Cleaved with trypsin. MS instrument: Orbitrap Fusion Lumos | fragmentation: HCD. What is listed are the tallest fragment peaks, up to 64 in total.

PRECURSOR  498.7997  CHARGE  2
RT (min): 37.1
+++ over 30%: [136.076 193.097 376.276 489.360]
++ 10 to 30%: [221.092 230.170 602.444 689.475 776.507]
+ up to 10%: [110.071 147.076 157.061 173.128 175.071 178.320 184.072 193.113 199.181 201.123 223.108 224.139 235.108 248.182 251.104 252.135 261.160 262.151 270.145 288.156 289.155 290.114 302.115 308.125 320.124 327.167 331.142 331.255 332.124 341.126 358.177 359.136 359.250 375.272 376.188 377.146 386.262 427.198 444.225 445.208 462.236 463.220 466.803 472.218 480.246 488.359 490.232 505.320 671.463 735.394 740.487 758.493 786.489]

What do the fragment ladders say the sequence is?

The precursor at m/z 498.7997 with charge 2+ has a neutral mass of 995.585 Da.

The y ions, taken from the C-terminus, build up from water plus a proton (19.018):
y1 376.276: +357.258 = K(+229.16)
y2 489.360: +113.084 = L/I
y3 602.444: +113.084 = L/I
y4 689.475: +87.031 = S
y5 776.507: +87.032 = S
What remains between the final y ion and the whole peptide (MH+)? 220.09 = possibly G + Y

b ions in order from the N-terminus, measured from a proton (1.007):
b2 221.092: +220.085 = possibly G + Y
b3 308.125: +87.033 = S

Together the steps give [220.085]SSLLK[+229.1629], with each open stretch written as its mass. L = Leu or Ile.

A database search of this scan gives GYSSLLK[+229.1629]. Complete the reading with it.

GY weighs 220.085, for the gap of 220.085.
Peptide mass: 995.585 Da (calculated).

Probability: 98%
Fragment assignments: y1 = 376.28; y2 = 489.36; y3 = 602.44; y4 = 689.48; y5 = 776.51; b2 = 221.09; b3 = 308.13; y1-NH3 = 359.25; y4-H2O = 671.46; y5-H2O = 758.49; b3-H2O = 290.11; b4-H2O = 377.15; b5-H2O = 490.23; a2 = 193.10; internal SS-CO = 147.08; internal SS-H2O = 157.06; internal SL-CO = 173.13; internal SS = 175.07; internal SL = 201.12; internal YS-CO = 223.11; internal YS = 251.10; internal SSL-H2O = 270.15; internal SSL = 288.16; Y immonium = 136.08; whole tag = 230.17